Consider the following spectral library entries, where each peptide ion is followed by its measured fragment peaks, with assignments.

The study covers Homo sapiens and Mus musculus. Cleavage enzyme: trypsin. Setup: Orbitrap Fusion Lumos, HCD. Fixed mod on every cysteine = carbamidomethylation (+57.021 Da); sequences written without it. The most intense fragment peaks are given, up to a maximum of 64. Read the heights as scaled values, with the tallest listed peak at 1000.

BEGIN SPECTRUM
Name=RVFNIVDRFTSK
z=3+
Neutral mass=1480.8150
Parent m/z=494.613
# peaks
147.044, int 75
147.113, int 435 = y1
147.990, int 73
148.000, int 144
148.009, int 70
159.092, int 147
173.128, int 174
178.274, int 126
178.284, int 57
233.092, int 427
234.145, int 103 = y2
250.119, int 142
253.093, int 127
261.087, int 263
278.114, int 532
300.171, int 66
322.176, int 75
333.192, int 550
360.192, int 116
361.151, int 78
372.198, int 98
396.155, int 56
403.246, int 87 = b3
414.897, int 126
415.754, int 81
418.209, int 112
446.276, int 275
473.267, int 266
474.235, int 81
476.227, int 93
477.210, int 102
479.800, int 136
485.737, int 106
488.610, int 75 = parent-H2O 3+
488.939, int 77 = parent-NH3 3+
507.188, int 80
517.289, int 490 = b4
528.803, int 107
537.315, int 710
543.315, int 194
547.324, int 353
556.305, int 148
602.378, int 82 = a5
610.850, int 120
620.273, int 55
624.337, int 109
630.372, int 221 = b5
646.350, int 65
654.366, int 156
659.355, int 103 = b11-H2O 2+
668.363, int 226 = b11 2+
677.370, int 154
693.381, int 55
710.388, int 1000
735.379, int 62 = y6-H2O
736.365, int 71 = y6-NH3
753.389, int 228 = y6
777.421, int 56
787.475, int 143
807.405, int 340
824.430, int 723
835.414, int 60
844.468, int 80 = b7
852.458, int 180 = y7
END SPECTRUM
Reliability: confident, 99%